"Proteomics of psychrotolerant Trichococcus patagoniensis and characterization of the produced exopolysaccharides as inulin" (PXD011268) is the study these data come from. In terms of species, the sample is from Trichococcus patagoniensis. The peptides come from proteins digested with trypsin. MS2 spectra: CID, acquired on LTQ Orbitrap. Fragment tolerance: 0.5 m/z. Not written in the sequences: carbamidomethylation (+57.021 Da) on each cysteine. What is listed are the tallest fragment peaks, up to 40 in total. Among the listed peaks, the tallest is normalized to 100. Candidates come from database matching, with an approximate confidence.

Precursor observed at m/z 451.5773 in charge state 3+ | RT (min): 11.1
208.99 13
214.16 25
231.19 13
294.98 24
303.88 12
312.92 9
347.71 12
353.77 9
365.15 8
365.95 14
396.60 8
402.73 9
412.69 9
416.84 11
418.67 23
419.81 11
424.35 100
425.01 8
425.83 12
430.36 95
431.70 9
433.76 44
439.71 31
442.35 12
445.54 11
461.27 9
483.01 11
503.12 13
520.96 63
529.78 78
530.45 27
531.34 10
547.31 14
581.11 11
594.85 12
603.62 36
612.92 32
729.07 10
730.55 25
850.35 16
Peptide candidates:
1) FM[Oxidation]HAPEHVKIK: 0.99
PTMs: oxidation on M2
Molecular formula: C62H97N17O15S
Cleavages seen: 7 of 10
Stretches of unproven order: F1-M2, P5-E6, I10-K11
Peak labels: y5^3 (208.99), b2 (294.98), y5^2 (312.92), y9^3 (353.77), y10^3 or b10^3 (402.73), y7^2 (425.83), b7^2 (433.76), prec-H2O^3 (445.54), y8^2 (461.27), b8^2 (483.01), b4 (503.12), y9^2 (529.78), b9^2 (547.31), b10^2 or y10^2 (603.62), b6 (729.07), y7 (850.35)